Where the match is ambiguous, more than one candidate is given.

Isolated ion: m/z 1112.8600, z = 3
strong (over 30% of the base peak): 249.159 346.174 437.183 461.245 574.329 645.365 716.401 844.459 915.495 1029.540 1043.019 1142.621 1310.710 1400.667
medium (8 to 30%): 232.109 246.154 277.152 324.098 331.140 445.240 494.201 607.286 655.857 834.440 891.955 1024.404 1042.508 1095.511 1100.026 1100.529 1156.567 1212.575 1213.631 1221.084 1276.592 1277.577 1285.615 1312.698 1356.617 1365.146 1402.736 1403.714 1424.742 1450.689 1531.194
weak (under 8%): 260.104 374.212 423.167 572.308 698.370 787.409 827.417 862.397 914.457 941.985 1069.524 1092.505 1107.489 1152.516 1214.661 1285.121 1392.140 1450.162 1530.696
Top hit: IYC[+57.0215]VAC[+57.0215]QELDSDVDKDNPALNAQAALSQAR as its M+1 isotope (fairly high, 90%)
PTMs: carbamidomethylation on C3 and carbamidomethylation on C6 | Molecular formula: C138H223N41O51S2 | Calculated mass: 3334.5558 Da | Share of listed intensity explained: 77% | Cleavages seen: 23 of 29 | Organism: Homo sapiens | Measured neutral mass: 3335.558 Da (M+1 peak) | Stretches of unproven order: I1-Y2, S11-V13, K15-D16, P18-A19, A29-R30
What each peak is:
  232.11 C[+57.0215]V-CO internal
  246.15 y(2)
  249.16 a(2)
  260.10 C[+57.0215]V internal
  277.15 b(2)
  324.10 YC[+57.0215] internal
  331.14 C[+57.0215]VA internal
  374.21 y(3)
  423.17 YC[+57.0215]V internal
  437.18 b(3)
  461.25 y(4)
  494.20 YC[+57.0215]VA internal
  574.33 y(5)
  607.29 b(5)
  645.37 y(6)
  655.86 y(13)++
  716.40 y(7)
  834.44 y(16)++
  844.46 y(8)
  891.96 y(17)++
  915.50 y(9)
  1024.40 b(8)
  1029.54 y(10)
  1042.51 y(20)++
  1100.03 y(21)++
  1100.53 y(21)++ 13C
  1142.62 y(11)
  1156.57 y(22)++
  1212.58 y(23)-NH3++
  1221.08 y(23)++
  1276.59 y(24)-NH3++
  1285.12 y(24)++
  1285.62 y(24)++ 13C
  1310.71 y(13)
  1356.62 y(25)-NH3++
  1365.15 y(25)++
  1392.14 y(26)-NH3++
  1400.67 y(26)++
  1424.74 y(14)

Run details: Sample: Homo sapiens. Conditions of this sample: material: glioblastoma cell line cells. Spectra were acquired by HCD fragmentation.